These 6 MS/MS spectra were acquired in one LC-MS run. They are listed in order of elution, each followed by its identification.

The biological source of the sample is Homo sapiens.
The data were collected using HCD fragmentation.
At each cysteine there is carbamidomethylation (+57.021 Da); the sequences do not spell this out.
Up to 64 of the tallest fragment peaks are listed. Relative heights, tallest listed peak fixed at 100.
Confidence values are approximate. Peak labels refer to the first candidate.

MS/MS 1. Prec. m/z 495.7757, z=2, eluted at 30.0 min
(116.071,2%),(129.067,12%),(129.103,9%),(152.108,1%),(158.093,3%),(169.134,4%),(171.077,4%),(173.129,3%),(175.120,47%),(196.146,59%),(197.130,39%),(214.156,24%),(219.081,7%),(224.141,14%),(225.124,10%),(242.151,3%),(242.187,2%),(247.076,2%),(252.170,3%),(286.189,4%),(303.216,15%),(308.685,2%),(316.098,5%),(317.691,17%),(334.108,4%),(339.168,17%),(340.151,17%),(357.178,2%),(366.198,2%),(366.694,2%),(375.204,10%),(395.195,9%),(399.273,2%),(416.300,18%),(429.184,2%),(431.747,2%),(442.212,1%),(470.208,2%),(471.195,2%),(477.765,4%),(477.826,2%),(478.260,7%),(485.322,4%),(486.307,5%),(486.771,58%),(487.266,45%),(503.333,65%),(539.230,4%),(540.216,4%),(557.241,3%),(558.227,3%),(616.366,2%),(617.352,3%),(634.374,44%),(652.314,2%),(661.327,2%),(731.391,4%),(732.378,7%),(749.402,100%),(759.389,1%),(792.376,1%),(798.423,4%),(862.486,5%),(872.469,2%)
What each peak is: y1 +R = 175.12 | y2 +K = 303.22 | y3 +L = 416.30 | y4 +S = 503.33 | y4^2 = 252.17 | y5 +M = 634.37 | y5^2 = 317.69 | y6 +D = 749.40 | y6^2 = 375.20 | y7 +I = 862.49 | y7^2 = 431.75 | b2 +QI = 242.15 | b3 +D = 357.18 | y1-17 = 158.09 | y2-17 = 286.19 | y3-17 = 399.27 | y4-18 = 485.32 | y4-17 = 486.31 | y5-18 = 616.37 | y5-17 = 617.35 | y5-18^2 = 308.69 | y6-18 = 731.39 | y6-17 = 732.38 | y6-18^2 = 366.20 | y6-17^2 = 366.69 | b2-18 = 224.14 | b2-17 = 225.12 | b3-18 = 339.17 | b3-17 = 340.15 | b4-18 = 470.21 | b4-17 = 471.20 | b5-18 = 557.24 | b5-17 = 558.23 | b7-18 = 798.42 | a2 = 214.16 | parent-18^2 = 486.77 | parent-17^2 = 487.27 | MS internal = 219.08 | LK internal = 242.19 | DM internal = 247.08 | DMS-18 internal = 316.10 | DMS internal = 334.11
Likeliest peptide: QIDMSLKR
Est. probability: 99%
Modified residues: none
Elemental formula: C41H75N13O13S
Organism: Homo sapiens
Observed mass: 989.537 Da
Stretches of unproven order: none

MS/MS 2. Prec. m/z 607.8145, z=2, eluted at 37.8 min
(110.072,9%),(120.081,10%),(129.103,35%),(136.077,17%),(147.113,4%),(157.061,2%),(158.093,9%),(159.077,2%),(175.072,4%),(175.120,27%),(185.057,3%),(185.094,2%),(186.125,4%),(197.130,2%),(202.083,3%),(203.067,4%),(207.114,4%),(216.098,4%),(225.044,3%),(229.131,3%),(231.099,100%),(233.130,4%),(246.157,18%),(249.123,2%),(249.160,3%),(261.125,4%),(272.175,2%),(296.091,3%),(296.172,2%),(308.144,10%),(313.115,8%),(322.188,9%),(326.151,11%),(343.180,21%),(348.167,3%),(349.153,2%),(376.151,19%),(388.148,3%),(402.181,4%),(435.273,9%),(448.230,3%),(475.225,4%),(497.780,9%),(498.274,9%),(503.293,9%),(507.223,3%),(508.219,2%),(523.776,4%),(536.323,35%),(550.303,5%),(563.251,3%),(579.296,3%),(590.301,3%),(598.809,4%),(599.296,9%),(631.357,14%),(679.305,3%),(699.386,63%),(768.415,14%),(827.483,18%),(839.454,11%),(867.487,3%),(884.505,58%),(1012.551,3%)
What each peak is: y1 +R = 175.12 | y2 +F = 322.19 | y3 +L = 435.27 | y4 +T = 536.32 | y5 +Y = 699.39 | y6 +K = 827.48 | y7 +G = 884.51 | y8 +Q = 1012.55 | y9^2 +S = 550.30 | b2 +DS = 203.07 | b4 +QG = 388.15 | b6 +KY = 679.31 | y1-17 = 158.09 | y7-17 = 867.49 | y8-18^2 = 497.78 | y8-17^2 = 498.27 | b2-18 = 185.06 | b3-18 = 313.12 | a2 = 175.07 | parent-18^2 = 598.81 | parent-17^2 = 599.30 | GK internal = 186.13 | SQ internal = 216.10 | imm(F) = 120.08 | imm(Y) = 136.08
Likeliest peptide: DSQGKYTLFR
Est. probability: 99%
Modified residues: none
Elemental formula: C54H83N15O17
Organism: Homo sapiens
Observed mass: 1213.614 Da
Stretches of unproven order: none

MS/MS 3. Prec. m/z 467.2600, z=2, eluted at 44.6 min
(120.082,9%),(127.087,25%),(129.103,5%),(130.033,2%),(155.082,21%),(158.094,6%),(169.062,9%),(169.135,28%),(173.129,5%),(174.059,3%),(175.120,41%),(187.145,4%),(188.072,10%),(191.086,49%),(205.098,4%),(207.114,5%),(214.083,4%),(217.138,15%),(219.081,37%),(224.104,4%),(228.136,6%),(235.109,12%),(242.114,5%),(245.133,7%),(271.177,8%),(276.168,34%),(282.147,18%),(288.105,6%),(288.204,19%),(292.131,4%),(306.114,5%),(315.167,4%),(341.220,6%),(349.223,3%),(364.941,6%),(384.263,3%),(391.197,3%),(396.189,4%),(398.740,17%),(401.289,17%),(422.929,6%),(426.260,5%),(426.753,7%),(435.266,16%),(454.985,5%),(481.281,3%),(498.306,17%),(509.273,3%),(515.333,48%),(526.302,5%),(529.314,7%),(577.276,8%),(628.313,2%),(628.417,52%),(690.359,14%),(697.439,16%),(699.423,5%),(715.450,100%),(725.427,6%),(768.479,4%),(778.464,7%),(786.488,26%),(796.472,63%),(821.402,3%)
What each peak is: y1 +R = 175.12 | y2 +L = 288.20 | y3 +L = 401.29 | y4 +N = 515.33 | y5 +L = 628.42 | y6 +S = 715.45 | y7 +A = 786.49 | b2 +M[Oxidation]A = 219.08 | b3 +S = 306.11 | y1-17 = 158.09 | y2-17 = 271.18 | y3-17 = 384.26 | y4-17 = 498.31 | y6-18 = 697.44 | y6-18^2 = 349.22 | y7-18 = 768.48 | b2-64 = 155.08 | b3-64 = 242.11 | b3-18 = 288.11 | b6-18 = 628.31 | a2 = 191.09 | parent-64^2 = 435.27 | LN internal = 228.14 | SLN internal = 315.17 | LNL internal = 341.22
Likeliest peptide: M[Oxidation]ASLNLLR
Est. probability: 90%
Modified residues: oxidation on M1
Elemental formula: C39H72N12O12S
Organism: Homo sapiens
Observed mass: 932.505 Da
Stretches of unproven order: none

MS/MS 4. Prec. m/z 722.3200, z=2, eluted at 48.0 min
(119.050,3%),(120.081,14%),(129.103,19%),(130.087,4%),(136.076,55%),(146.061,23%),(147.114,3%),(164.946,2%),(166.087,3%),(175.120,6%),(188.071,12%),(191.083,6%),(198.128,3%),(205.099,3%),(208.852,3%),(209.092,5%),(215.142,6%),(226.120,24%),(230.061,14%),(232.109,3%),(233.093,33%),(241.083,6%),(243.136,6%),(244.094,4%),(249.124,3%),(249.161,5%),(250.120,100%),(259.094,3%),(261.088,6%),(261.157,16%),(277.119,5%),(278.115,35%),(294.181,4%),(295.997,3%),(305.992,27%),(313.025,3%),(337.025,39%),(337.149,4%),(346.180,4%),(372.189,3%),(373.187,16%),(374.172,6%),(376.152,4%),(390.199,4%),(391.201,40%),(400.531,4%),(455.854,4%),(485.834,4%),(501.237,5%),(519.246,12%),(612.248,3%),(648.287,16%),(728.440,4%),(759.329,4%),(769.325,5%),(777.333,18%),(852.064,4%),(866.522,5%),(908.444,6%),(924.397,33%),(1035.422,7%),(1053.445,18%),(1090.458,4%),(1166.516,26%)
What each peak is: y1 +K = 147.11 | y2 +N = 261.16 | y3 +E = 390.20 | y4 +E = 519.25 | y5 +E = 648.29 | y6 +E = 777.33 | y7 +F = 924.40 | y8 +E = 1053.45 | y9 +L = 1166.52 | b2 +NY = 278.12 | b3 +L = 391.20 | y1-18 = 129.10 | y1-17 = 130.09 | y3-18 = 372.19 | y4-18 = 501.24 | y6-18 = 759.33 | y8-18 = 1035.42 | b2-17 = 261.09 | b3-18 = 373.19 | b3-17 = 374.17 | a2 = 250.12 | LE-28 internal = 215.14 | EE-18 internal = 241.08 | LE internal = 243.14 | EN internal = 244.09 | EF-28 internal = 249.12 | EE internal = 259.09 | EF internal = 277.12 | imm(F) = 120.08 | imm(Y) = 136.08
Likeliest peptide: NYLEFEEEENK
Est. probability: 99%
Modified residues: none
Elemental formula: C63H90N14O25
Organism: Homo sapiens
Observed mass: 1442.625 Da
Stretches of unproven order: N1-Y2

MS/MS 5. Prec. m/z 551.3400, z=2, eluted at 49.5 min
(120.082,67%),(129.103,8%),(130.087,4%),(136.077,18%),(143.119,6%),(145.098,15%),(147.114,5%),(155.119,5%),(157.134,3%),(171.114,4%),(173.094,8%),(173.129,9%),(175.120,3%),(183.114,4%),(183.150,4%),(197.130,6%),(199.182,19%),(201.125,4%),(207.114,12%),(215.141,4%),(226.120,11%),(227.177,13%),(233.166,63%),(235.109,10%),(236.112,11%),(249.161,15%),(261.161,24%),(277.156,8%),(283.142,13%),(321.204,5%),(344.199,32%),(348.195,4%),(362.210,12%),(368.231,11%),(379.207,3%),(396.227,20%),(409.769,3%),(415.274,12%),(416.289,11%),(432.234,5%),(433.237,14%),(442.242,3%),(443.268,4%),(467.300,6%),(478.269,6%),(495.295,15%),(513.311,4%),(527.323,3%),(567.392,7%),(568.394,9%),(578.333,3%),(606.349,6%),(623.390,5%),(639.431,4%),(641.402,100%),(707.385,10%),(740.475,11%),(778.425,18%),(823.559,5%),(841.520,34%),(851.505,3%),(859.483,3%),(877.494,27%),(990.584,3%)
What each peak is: y1 +K = 147.11 | y4 +GLV = 416.29 | y6 +PQ = 641.40 | y6^2 = 321.20 | y7 +V = 740.48 | y8 +T = 841.52 | b2 +FL = 261.16 | b3 +T = 362.21 | y1-18 = 129.10 | y1-17 = 130.09 | y5-17 = 527.32 | b3-18 = 344.20 | b4-18 = 443.27 | a2 = 233.17 | GL-28 internal = 143.12 | GL internal = 171.11 | TV-28 internal = 173.13 | TV-18 internal = 183.11 | VP internal = 197.13 | TV internal = 201.13 | LT internal = 215.14 | PQ internal = 226.12 | PQG internal = 283.14 | PQGL internal = 396.23 | PQGLV internal = 495.30 | imm(F) = 120.08
Likeliest peptide: FLTVPQGLVK
Est. probability: 99%
Modified residues: none
Elemental formula: C53H88N12O13
Organism: Homo sapiens
Observed mass: 1100.665 Da
Stretches of unproven order: F1-L2, P5-Q6, G7-V9

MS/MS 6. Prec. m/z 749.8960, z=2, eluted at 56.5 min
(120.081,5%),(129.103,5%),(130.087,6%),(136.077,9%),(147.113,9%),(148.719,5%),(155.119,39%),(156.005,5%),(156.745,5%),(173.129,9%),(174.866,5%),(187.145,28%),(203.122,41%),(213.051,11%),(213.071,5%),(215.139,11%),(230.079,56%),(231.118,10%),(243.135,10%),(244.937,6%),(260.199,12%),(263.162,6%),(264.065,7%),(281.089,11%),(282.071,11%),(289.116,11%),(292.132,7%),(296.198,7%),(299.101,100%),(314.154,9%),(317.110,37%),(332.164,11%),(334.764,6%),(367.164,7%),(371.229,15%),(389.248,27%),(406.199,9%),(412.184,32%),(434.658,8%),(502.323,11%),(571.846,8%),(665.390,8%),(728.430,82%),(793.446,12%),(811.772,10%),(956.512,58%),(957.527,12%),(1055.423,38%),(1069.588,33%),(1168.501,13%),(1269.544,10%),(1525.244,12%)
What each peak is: y1 +K = 147.11 | y2 +I = 260.20 | y4 +LE = 502.32 | y5 +Y = 665.39 | y6 +Q = 793.45 | y7 +Y = 956.51 | y8 +L = 1069.59 | b2 +DN = 230.08 | b3 +S = 317.11 | y1-18 = 129.10 | y1-17 = 130.09 | y3-18 = 371.23 | b2-17 = 213.05 | b3-18 = 299.10 | b4-18 = 412.18 | a3 = 289.12 | LE-28 internal = 215.14 | LE internal = 243.14 | YQ internal = 292.13 | YLE internal = 406.20 | imm(Y) = 136.08
Likeliest peptide: DNSLLYQYLEIK
Est. probability: 99%
Modified residues: none
Elemental formula: C69H107N15O22
Organism: Homo sapiens
Observed mass: 1497.777 Da
Stretches of unproven order: D1-N2, L9-E10